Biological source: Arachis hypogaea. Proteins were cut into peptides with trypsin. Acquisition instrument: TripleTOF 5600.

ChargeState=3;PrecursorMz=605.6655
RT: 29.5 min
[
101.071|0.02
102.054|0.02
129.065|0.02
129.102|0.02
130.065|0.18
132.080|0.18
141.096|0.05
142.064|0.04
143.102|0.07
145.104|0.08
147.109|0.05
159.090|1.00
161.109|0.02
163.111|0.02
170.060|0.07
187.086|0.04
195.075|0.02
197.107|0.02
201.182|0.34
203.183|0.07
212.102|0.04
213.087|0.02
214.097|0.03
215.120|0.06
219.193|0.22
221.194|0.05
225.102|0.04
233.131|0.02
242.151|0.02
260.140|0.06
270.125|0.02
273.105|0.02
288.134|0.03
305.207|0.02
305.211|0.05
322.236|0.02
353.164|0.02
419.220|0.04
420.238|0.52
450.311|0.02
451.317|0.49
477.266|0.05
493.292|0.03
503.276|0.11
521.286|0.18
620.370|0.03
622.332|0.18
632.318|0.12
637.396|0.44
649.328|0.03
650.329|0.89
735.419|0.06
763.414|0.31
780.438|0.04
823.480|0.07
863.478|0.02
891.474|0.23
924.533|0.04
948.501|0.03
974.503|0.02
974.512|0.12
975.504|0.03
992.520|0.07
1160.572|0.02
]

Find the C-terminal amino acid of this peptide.
The residue is lysine (K).

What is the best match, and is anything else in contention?
[iTRAQ8plex]-DTELQTWWK[iTRAQ8plex]
Confidence: 99%
Also possible: nothing close

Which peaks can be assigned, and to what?
101.071 = Imm-Q, 102.054 = Imm-E, 159.090 = Imm-W, 242.151 = int. LQ, 260.140 = int. TW-CO, 270.125 = int. TW-H2O, 288.134 = int. TW, 305.211 = whole tag, 420.238 = b1, 451.317 = y1, 493.292 = a2, 503.276 = b2-H2O, 521.286 = b2, 620.370 = y2-NH3, 622.332 = a3, 632.318 = b3-H2O, 637.396 = y2, 650.329 = b3, 735.419 = a4, 763.414 = b4, 823.480 = y3, 863.478 = a5, 891.474 = b5, 924.533 = y4, 974.512 = b6-H2O, 975.504 = b6-NH3, 992.520 = b6